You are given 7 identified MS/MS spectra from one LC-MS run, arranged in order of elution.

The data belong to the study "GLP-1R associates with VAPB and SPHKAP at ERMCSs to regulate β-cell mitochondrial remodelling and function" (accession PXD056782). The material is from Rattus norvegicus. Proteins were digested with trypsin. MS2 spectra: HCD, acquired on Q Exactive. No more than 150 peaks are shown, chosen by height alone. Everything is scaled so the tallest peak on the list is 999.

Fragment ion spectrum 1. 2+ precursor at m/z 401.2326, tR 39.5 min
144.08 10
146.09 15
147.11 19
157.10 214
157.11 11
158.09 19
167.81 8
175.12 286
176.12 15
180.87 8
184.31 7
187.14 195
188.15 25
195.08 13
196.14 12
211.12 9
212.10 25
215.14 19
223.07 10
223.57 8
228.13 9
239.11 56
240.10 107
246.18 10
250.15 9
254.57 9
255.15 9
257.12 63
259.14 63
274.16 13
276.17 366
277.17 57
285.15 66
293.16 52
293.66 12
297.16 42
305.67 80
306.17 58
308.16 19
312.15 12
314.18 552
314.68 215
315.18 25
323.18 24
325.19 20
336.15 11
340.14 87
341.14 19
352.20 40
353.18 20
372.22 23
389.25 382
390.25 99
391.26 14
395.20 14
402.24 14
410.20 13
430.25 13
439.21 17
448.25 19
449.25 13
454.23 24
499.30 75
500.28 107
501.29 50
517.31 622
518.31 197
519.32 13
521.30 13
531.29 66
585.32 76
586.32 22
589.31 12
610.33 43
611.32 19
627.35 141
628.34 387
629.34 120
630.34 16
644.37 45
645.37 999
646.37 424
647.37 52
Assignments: {"175.12": "y1 +R", "276.17": "y2 +T", "389.25": "y3 +L", "517.31": "y4 +Q", "645.37": "y5 +Q", "323.18": "y5++", "157.10": "b2 +GV", "285.15": "b3 +Q", "157.11": "y1-H2O", "158.09": "y1-NH3", "259.14": "y2-NH3", "372.22": "y3-NH3", "499.30": "y4-H2O", "500.28": "y4-NH3", "250.15": "y4-H2O++", "628.34": "y5-NH3", "314.18": "y5-H2O++", "395.20": "b4-H2O", "187.14": "LT-CO internal", "215.14": "LT internal", "228.13": "VQ internal", "257.12": "QQ internal", "176.12": "y1 13C", "188.15": "LT-CO internal 13C", "277.17": "y2 13C", "314.68": "y5-H2O++ 13C", "315.18": "y5-H2O++ 13C2", "390.25": "y3 13C", "391.26": "y3 13C2", "501.29": "y4-NH3 13C", "518.31": "y4 13C", "519.32": "y4 13C2", "629.34": "y5-NH3 13C", "646.37": "y5 13C", "647.37": "y5 13C2"}
Candidate: GVQQLTR [high]
Mods: none
Chemical formula: C33H60N12O11
Intensity explained: 81%
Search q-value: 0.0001

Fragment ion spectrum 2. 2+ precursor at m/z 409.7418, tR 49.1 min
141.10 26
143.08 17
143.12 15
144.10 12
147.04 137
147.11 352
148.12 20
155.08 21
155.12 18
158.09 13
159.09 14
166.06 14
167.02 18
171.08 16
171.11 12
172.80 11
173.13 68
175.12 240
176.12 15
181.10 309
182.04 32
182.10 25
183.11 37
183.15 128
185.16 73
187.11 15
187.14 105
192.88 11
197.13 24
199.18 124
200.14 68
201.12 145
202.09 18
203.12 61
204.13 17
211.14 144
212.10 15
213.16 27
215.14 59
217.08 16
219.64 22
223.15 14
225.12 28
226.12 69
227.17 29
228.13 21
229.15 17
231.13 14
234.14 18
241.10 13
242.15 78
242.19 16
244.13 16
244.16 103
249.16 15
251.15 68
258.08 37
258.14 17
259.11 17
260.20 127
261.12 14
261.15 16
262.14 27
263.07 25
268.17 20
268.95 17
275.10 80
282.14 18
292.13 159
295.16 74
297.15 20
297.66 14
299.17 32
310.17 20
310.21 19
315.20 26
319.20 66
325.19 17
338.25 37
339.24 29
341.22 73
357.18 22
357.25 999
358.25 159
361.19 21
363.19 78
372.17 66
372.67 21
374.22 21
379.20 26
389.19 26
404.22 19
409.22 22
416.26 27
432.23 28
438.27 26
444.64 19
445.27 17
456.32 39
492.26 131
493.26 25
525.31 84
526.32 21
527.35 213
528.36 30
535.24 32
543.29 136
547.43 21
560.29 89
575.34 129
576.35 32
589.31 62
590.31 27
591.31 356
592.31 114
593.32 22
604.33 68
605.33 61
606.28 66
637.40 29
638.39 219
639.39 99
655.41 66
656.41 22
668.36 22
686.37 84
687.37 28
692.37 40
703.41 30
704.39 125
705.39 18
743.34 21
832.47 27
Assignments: {"147.11": "y1 +K", "260.20": "y2 +L", "357.25": "y3 +P", "456.32": "y4 +V", "527.35": "y5 +A", "655.41": "y6 +Q", "292.13": "b2 +YQ", "242.19": "y2-H2O", "638.39": "y6-NH3", "275.10": "b2-NH3", "268.17": "AVP internal", "299.17": "QAV internal", "310.21": "VPL internal", "148.12": "y1 13C", "358.25": "y3 13C", "528.36": "y5 13C", "639.39": "y6-NH3 13C"}
Candidate: YQAVPLK [high]
Mods: none
Chemical formula: C39H63N9O10
Intensity explained: 32%
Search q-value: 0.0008

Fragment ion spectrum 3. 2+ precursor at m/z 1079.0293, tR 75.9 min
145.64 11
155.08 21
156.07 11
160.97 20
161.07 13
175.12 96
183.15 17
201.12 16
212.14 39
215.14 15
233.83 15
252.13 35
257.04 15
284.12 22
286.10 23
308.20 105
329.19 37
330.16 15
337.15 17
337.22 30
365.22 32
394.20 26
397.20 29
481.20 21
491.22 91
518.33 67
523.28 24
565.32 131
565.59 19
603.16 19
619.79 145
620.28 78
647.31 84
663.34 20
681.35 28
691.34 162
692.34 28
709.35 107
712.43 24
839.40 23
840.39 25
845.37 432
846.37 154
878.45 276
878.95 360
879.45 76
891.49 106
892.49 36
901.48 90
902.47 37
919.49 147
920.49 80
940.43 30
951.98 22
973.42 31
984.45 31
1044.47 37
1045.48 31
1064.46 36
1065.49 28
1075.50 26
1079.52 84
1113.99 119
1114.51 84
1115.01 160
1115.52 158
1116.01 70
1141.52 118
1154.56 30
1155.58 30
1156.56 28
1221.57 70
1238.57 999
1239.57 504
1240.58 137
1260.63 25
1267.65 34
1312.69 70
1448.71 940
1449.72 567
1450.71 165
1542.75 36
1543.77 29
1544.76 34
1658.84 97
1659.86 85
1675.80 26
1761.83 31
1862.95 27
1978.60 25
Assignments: {"175.12": "y1 +R", "491.22": "y5", "845.37": "y9", "1044.47": "y11 +AQ", "1141.52": "y12 +P", "1238.57": "y13 +P", "619.79": "y13++", "1448.71": "y15 +PL", "1658.84": "y17 +PL", "878.45": "y18++ +P", "709.35": "b8", "919.49": "b10 +PL", "1312.69": "b14", "1544.76": "y16-NH3", "481.20": "b6-H2O", "691.34": "b8-H2O", "901.48": "b10-H2O", "681.35": "a8", "891.49": "a10", "155.08": "GP internal", "252.13": "GPP internal", "308.20": "PPL internal", "365.22": "GPPL internal", "394.20": "PPAQ internal", "518.33": "PPLPL internal", "692.34": "b8-H2O 13C", "846.37": "y9 13C", "878.95": "y18++ 13C", "879.45": "y18++ 13C2", "892.49": "a10 13C", "920.49": "b10 13C", "1239.57": "y13 13C", "1240.58": "y13 13C2", "1449.72": "y15 13C", "1450.71": "y15 13C2"}
Candidate: GEGTGPPLPLPPAQPGAESGGDR [fairly high]
Mods: none
Chemical formula: C92H145N27O33
Intensity explained: 74%
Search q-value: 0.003

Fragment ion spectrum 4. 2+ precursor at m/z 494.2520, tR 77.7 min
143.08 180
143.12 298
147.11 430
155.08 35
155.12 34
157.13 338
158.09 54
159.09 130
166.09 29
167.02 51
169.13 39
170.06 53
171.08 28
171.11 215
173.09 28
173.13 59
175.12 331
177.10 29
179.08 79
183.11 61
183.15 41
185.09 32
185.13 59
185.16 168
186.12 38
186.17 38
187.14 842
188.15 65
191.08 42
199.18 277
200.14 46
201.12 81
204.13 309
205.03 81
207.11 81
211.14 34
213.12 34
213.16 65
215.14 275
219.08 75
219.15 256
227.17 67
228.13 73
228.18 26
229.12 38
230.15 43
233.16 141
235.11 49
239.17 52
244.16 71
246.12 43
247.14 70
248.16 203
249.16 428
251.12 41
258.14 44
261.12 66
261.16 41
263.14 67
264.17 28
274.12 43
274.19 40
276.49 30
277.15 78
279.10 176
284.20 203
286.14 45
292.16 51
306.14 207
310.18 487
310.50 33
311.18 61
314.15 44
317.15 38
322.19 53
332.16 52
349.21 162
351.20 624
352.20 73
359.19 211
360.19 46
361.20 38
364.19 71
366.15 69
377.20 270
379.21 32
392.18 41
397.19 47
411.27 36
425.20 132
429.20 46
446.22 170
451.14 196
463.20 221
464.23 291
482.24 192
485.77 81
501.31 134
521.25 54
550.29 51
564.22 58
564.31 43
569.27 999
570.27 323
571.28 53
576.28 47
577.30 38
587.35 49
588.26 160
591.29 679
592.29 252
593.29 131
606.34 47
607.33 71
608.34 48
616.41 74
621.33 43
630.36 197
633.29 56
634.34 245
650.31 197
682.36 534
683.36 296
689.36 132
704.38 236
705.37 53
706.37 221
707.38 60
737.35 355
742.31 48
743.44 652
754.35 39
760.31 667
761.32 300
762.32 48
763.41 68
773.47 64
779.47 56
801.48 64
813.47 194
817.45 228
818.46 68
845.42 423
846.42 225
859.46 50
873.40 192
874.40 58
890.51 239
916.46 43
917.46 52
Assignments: {"147.11": "y1 +K", "204.13": "y2 +G", "351.20": "y3 +F", "482.24": "y4 +M", "569.27": "y5 +S", "682.36": "y6 +L", "845.42": "y7 +Y", "916.46": "y8 +A", "143.08": "b2 +AA", "306.14": "b3 +Y", "186.12": "y2-H2O", "464.23": "y4-H2O", "332.16": "LSM internal", "364.19": "YLS internal", "366.15": "SMF internal", "352.20": "y3 13C", "570.27": "y5 13C", "571.28": "y5 13C2", "683.36": "y6 13C", "846.42": "y7 13C"}
Candidate: AAYLSMFGK [high]
Mods: none
Chemical formula: C46H70N10O12S
Intensity explained: 25%
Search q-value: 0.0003

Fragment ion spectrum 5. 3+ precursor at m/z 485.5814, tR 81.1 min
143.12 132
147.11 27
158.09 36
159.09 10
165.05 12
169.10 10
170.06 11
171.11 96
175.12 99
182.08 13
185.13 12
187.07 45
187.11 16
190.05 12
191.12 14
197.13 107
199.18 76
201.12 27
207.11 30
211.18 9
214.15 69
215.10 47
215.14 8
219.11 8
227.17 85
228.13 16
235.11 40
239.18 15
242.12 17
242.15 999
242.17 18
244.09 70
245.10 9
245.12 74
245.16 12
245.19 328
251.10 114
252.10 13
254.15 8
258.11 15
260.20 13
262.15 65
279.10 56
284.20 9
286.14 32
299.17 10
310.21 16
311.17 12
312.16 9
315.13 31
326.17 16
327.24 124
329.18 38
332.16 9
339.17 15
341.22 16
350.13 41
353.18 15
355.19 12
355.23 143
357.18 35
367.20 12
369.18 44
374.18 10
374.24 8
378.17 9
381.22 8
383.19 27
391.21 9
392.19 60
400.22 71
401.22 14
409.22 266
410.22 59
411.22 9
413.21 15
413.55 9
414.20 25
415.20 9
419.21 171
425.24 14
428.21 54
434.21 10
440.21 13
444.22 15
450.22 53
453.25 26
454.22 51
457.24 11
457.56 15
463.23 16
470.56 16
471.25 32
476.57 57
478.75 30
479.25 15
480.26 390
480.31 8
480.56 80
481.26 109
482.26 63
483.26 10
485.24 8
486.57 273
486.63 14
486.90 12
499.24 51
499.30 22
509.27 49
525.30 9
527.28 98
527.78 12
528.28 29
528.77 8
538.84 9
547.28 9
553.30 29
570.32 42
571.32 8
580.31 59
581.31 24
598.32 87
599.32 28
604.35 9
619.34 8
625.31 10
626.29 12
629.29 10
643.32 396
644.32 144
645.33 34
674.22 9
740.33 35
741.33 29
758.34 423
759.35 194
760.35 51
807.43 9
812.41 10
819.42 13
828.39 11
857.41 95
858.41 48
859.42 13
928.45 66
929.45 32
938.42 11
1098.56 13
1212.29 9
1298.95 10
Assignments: {"175.12": "y1 +R", "262.15": "y2 +S", "409.22": "y3 +F", "480.26": "y4 +A", "643.32": "y5 +Y", "758.34": "y6 +D", "857.41": "y7 +V", "928.45": "y8 +A", "1098.56": "y10 +GL", "171.11": "b2 +VA", "228.13": "b3 +G", "357.18": "b4 +E", "414.20": "b5 +G", "527.28": "b6 +L", "598.32": "b7 +A", "812.41": "b9 +VD", "158.09": "y1-NH3", "245.12": "y2-NH3", "391.21": "y3-H2O", "392.19": "y3-NH3", "463.23": "y4-NH3", "625.31": "y5-H2O", "626.29": "y5-NH3", "740.33": "y6-H2O", "339.17": "b4-H2O", "509.27": "b6-H2O", "580.31": "b7-H2O", "143.12": "a2", "329.18": "a4", "570.32": "a7", "185.13": "LA internal", "187.07": "GE internal", "187.11": "VD-CO internal", "191.12": "AF-CO internal", "207.11": "YA-CO internal", "215.10": "VD internal", "219.11": "AF internal", "235.11": "YA internal", "242.15": "GLA internal", "244.09": "GEG internal", "251.10": "DY-CO internal", "258.11": "AGE internal", "279.10": "DY internal", "284.20": "LAV internal", "286.14": "AVD internal", "315.13": "AGEG internal", "341.22": "GLAV internal", "350.13": "DYA internal", "378.17": "VDY internal", "252.10": "DY-CO internal 13C", "410.22": "y3 13C", "411.22": "y3 13C2", "481.26": "y4 13C", "482.26": "y4 13C2", "483.26": "y4 13C3", "528.28": "b6 13C", "571.32": "a7 13C", "581.31": "b7-H2O 13C", "599.32": "b7 13C", "644.32": "y5 13C", "645.33": "y5 13C2", "741.33": "y6-H2O 13C", "759.35": "y6 13C", "760.35": "y6 13C2", "858.41": "y7 13C", "929.45": "y8 13C"}
Candidate: VAGEGLAVDYAFSR [high]
Mods: none
Chemical formula: C65H99N17O21
Intensity explained: 66%
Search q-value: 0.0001

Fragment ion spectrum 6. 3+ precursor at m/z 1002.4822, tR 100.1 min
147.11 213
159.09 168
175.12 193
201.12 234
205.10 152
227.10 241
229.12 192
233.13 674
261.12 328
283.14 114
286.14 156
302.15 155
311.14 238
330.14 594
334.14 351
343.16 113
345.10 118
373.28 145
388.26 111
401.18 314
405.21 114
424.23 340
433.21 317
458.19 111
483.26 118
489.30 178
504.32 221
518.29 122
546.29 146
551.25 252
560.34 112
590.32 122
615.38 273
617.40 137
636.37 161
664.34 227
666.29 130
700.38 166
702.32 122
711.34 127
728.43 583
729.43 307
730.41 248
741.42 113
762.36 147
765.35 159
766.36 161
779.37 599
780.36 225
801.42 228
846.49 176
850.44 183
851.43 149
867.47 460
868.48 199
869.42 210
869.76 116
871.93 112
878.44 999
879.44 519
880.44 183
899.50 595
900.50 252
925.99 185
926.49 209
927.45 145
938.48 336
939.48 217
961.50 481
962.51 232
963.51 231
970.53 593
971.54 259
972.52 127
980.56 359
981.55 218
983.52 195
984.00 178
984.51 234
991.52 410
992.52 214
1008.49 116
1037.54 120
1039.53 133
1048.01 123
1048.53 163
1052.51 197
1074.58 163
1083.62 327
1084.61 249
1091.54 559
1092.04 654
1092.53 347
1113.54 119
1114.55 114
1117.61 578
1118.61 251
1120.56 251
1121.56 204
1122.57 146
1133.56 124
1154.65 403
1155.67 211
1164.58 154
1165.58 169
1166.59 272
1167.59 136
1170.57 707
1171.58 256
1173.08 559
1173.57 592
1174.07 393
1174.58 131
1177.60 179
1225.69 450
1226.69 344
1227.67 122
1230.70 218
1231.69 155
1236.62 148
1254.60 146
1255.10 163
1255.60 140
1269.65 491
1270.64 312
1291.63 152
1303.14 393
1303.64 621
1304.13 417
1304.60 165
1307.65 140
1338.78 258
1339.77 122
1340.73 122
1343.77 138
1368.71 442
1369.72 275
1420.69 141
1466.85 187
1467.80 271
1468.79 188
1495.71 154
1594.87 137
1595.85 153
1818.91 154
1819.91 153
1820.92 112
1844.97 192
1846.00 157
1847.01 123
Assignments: {"175.12": "y1 +R", "615.38": "y5", "730.41": "y6 +D", "867.47": "y7 +H", "980.56": "y8 +L", "1117.61": "y9 +H", "1230.70": "y10 +L", "1343.77": "y11 +L", "925.99": "y15++", "983.52": "y16++ +D", "1048.01": "y17++ +E", "1091.54": "y18++ +S", "1173.08": "y19++ +Y", "1254.60": "y20++ +Y", "1303.14": "y21++ +P", "330.14": "b3 +(pyro)-QAF", "401.18": "b4 +A", "850.44": "y7-NH3", "1039.53": "y17-NH3++", "1164.58": "y19-NH3++", "302.15": "a3", "868.48": "y7 13C", "926.49": "y15++ 13C", "1092.04": "y18++ 13C", "1092.53": "y18++ 13C2", "1118.61": "y9 13C", "1173.57": "y19++ 13C", "1174.07": "y19++ 13C2", "1174.58": "y19++ 13C3", "1231.69": "y10 13C", "1255.10": "y20++ 13C", "1303.64": "y21++ 13C"}
Candidate: (pyro)-QAFAPYYSEDYTENLLHLHDVEVIR [high]
Mods: cyclisation to pyroglutamate on the N-terminus
Chemical formula: C138H197N33O43
Intensity explained: 27%
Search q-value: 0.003
Probably mixed in: FYLLVVVGETVTEEHLR, 2+, precursor 1002.55. Ions: b2 311.14, y8 984.51, y10 1170.57, y11 1269.65, y12 1368.71

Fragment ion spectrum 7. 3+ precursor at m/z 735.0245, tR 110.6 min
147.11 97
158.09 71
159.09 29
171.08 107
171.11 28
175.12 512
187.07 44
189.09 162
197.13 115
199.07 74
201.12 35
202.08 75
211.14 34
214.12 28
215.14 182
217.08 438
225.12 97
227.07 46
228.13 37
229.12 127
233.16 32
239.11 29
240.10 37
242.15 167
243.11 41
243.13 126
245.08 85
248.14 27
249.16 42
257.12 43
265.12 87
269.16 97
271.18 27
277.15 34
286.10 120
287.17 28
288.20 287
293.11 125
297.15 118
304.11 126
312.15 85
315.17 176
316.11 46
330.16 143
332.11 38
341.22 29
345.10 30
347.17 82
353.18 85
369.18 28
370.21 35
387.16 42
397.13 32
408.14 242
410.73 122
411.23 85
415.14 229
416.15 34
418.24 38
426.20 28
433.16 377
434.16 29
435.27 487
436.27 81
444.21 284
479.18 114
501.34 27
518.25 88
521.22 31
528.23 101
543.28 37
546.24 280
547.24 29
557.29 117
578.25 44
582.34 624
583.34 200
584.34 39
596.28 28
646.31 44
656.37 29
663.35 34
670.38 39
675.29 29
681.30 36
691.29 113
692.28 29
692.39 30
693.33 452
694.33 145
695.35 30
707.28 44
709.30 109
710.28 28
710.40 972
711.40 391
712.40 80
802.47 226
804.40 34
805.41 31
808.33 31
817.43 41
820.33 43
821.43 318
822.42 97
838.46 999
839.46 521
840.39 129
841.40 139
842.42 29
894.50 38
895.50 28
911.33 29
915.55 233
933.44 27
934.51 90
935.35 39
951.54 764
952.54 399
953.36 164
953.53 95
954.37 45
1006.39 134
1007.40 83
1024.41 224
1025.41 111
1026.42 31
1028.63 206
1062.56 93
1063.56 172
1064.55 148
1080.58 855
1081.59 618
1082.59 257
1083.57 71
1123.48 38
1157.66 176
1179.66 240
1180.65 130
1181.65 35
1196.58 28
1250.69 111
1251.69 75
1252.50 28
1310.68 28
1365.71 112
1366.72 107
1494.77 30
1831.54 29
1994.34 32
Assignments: {"175.12": "y1 +R", "288.20": "y2 +I", "435.27": "y3 +F", "582.34": "y4 +F", "710.40": "y5 +Q", "838.46": "y6 +Q", "951.54": "y7 +L", "1080.58": "y8 +E", "1250.69": "y10 +AV", "1365.71": "y11 +D", "1494.77": "y12 +E", "217.08": "b2 +TD", "304.11": "b3 +S", "433.16": "b4 +E", "546.24": "b5 +I", "709.30": "b6 +Y", "1024.41": "b9 +EDA", "1123.48": "b10 +V", "158.09": "y1-NH3", "271.18": "y2-NH3", "418.24": "y3-NH3", "821.43": "y6-NH3", "934.51": "y7-NH3", "1062.56": "y8-H2O", "1063.56": "y8-NH3", "199.07": "b2-H2O", "286.10": "b3-H2O", "528.23": "b5-H2O", "691.29": "b6-H2O", "820.33": "b7-H2O", "935.35": "b8-H2O", "1006.39": "b9-H2O", "189.09": "a2", "518.25": "a5", "681.30": "a6", "171.11": "AV internal", "187.07": "DA internal", "201.12": "VE-CO internal", "215.14": "EI-CO internal", "225.12": "EI-H2O internal", "227.07": "ED-H2O internal", "229.12": "VE internal", "242.15": "LQ internal", "243.13": "EI internal", "245.08": "ED internal", "249.16": "IY-CO internal", "257.12": "QQ internal", "265.12": "YE-CO internal", "277.15": "IY internal", "293.11": "YE internal", "312.15": "SEI-H2O internal", "316.11": "EDA internal", "330.16": "SEI internal", "332.11": "DSE internal", "370.21": "LQQ internal", "408.14": "YED internal", "479.18": "YEDA internal", "521.22": "IYED internal", "434.16": "b4 13C", "436.27": "y3 13C", "547.24": "b5 13C", "583.34": "y4 13C", "584.34": "y4 13C2", "711.40": "y5 13C", "712.40": "y5 13C2", "839.46": "y6 13C", "952.54": "y7 13C", "1007.40": "b9-H2O 13C", "1025.41": "b9 13C", "1026.42": "b9 13C2", "1081.59": "y8 13C", "1082.59": "y8 13C2", "1251.69": "y10 13C", "1366.72": "y11 13C"}
Candidate: TDSEIYEDAVELQQFFIR [high]
Mods: none
Chemical formula: C99H147N23O34
Intensity explained: 70%
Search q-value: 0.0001